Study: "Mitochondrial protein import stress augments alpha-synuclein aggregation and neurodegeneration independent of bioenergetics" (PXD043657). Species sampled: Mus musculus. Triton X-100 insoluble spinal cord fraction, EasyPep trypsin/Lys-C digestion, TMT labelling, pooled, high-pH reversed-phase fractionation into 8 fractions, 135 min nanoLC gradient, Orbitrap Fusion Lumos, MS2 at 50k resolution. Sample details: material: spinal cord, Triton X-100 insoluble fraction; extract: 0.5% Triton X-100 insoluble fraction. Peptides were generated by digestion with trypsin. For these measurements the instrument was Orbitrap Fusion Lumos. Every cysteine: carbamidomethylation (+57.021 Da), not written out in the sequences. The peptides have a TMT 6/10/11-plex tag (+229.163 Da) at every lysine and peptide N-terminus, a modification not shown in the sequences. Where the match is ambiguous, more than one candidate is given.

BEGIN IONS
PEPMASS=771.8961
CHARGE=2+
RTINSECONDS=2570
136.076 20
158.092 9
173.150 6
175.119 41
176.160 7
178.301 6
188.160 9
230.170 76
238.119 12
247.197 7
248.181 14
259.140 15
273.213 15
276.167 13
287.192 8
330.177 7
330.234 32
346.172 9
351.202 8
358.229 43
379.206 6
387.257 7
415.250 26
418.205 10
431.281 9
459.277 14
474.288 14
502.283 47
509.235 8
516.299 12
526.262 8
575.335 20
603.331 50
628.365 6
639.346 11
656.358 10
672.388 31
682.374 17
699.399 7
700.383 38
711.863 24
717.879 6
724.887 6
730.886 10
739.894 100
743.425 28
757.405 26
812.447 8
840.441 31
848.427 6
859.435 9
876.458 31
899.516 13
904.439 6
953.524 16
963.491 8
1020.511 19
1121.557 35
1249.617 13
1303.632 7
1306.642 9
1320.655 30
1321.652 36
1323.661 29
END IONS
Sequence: QTGSPGM[Oxidation]IYSTR
How sure: high
PTMs: oxidation on M7; Theoretical neutral mass: 1541.7711 Da; Share of listed intensity explained: 63%; Cleavages seen: 10 of 11; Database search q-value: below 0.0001; Protein: Voltage-gated potassium channel subunit beta-2 (Kcnab2, P62482); Position in protein: 17-28; Species: Mus musculus; Residues whose order the peaks leave open: Y9-S10
Assigned peaks:
175.119 y1
276.167 y2
526.262 y4
639.346 y5
358.229 b1
459.277 b2
516.299 b3
603.331 b4
700.383 b5
757.405 b6
904.439 b7
158.092 y1-NH3
259.140 y2-NH3
346.172 y3-NH3
509.235 y4-NH3
876.458 y8-CH4SO
963.491 y9-CH4SO
1020.511 y10-CH4SO
1121.557 y11-CH4SO
682.374 b5-H2O
840.441 b7-CH4SO
953.524 b8-CH4SO
1249.617 b10-H2O
330.234 a1
431.281 a2
575.335 a4
672.388 a5
739.894 precursor-CH4SO 2+
136.076 imm(Y)
230.170 whole tag